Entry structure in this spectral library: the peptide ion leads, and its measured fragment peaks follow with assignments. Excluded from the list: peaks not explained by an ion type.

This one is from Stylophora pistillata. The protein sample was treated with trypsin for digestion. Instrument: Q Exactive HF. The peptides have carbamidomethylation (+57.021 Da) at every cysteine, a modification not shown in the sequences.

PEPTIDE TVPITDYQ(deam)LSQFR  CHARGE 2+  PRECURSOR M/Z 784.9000
101.071	11 (imm(Q))
120.081	100 (imm(F))
136.075	25 (imm(Y))
169.133	11 (internal VP-CO)
173.128	42 (a2)
175.118	55 (y1)
183.148	77 (internal PI-CO)
187.143	12 (internal IT-CO)
197.128	16 (internal VP)
201.122	33 (b2)
211.143	39 (internal PI)
215.139	18 (internal IT)
243.133	12 (internal Q(deam)L)
537.274	13 (y4)
650.359	12 (y5)
684.840	15 (y11++)
685.343	17 (y11++ iso1)
942.462	13 (y7)
1057.486	27 (y8)
1158.540	62 (y9)
1368.673	27 (y11)
Match confidence: very high, 98%

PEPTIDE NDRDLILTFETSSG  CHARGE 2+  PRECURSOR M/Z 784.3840
102.055	14 (imm(E))
120.080	100 (imm(F))
163.070	27 (y2)
171.076	14 (internal TS-H2O)
175.071	18 (internal SS)
189.086	11 (internal TS)
197.128	15 (internal LT-H2O)
215.138	14 (internal LT)
221.128	18 (internal TF-CO)
249.122	27 (internal TF)
250.102	17 (y3)
277.117	30 (internal FE)
360.154	12 (internal TFE-H2O)
378.165	22 (internal TFE)
462.248	14 (b8-H2O++)
535.784	14 (b9-H2O++)
614.286	13 (b5)
699.374	13 (a6)
727.371	65 (b6)
812.458	17 (a7)
840.454	70 (b7)
923.491	34 (b8-H2O)
941.502	58 (b8)
1060.571	12 (a9)
1088.574	44 (b9)
1217.609	52 (b10)
1318.655	11 (b11)
Match confidence: very high, 99%

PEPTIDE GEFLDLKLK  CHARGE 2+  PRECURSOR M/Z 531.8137
102.055	6 (imm(E))
120.081	100 (imm(F))
129.102	48 (y1-H2O)
130.086	10 (y1-NH3)
147.113	14 (y1)
159.076	40 (a2)
187.071	46 (b2)
233.165	23 (internal FL-CO)
242.186	10 (y2-H2O)
260.197	12 (y2)
261.159	8 (internal FL)
334.140	15 (b3)
357.212	5 (internal DLK)
376.186	17 (internal FLD)
388.291	7 (y3)
438.781	18 (y7++)
470.296	13 (internal LDLK)
494.296	9 (y8-H2O++)
501.375	25 (y4)
616.402	59 (y5)
729.486	51 (y6)
876.553	43 (y7)
Match confidence: very high, 99%

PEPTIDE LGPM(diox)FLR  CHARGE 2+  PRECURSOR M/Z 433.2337
120.081	3 (imm(F))
127.087	7 (internal GP-CO)
143.118	7 (a2)
155.081	6 (internal GP)
158.092	2 (y1-NH3)
171.113	12 (b2)
175.119	14 (y1)
233.095	6 (internal PM(diox)-CO)
261.090	8 (internal PM(diox))
288.203	5 (y2)
311.105	1 (internal M(diox)F)
318.111	8 (internal GPM(diox))
348.180	100 (y5++)
368.178	2 (y6-NH3++)
376.691	18 (y6++)
408.159	3 (internal PM(diox)F)
418.245	1 (y3-NH3)
435.270	27 (y3)
465.179	1 (internal GPM(diox)F)
521.244	1 (internal PM(diox)FL)
550.269	2 (a5)
578.265	1 (b5)
598.301	49 (y4)
678.329	2 (y5-NH3)
695.353	39 (y5)
735.347	3 (y6-NH3)
752.374	88 (y6)
Match confidence: high, 90%

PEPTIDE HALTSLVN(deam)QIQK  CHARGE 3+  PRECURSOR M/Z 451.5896
110.072	20 (imm(H))
129.103	46 (y1-H2O)
130.086	18 (y1-NH3)
147.113	35 (y1)
209.104	55 (b2)
244.093	48 (internal N(deam)Q)
257.161	17 (y2-H2O)
258.145	34 (y2-NH3)
275.172	31 (y2)
304.177	20 (b3-H2O)
322.189	18 (b3)
343.162	20 (internal VN(deam)Q)
388.257	17 (y3)
405.225	19 (b4-H2O)
474.247	33 (b9-H2O++)
492.257	79 (b5-H2O)
499.287	17 (y4-NH3)
510.268	52 (b5)
516.316	23 (y4)
595.357	16 (a6)
605.342	43 (b6-H2O)
614.314	19 (y5-NH3)
623.352	53 (b6)
631.342	100 (y5)
730.410	61 (y6)
Match confidence: high, 95%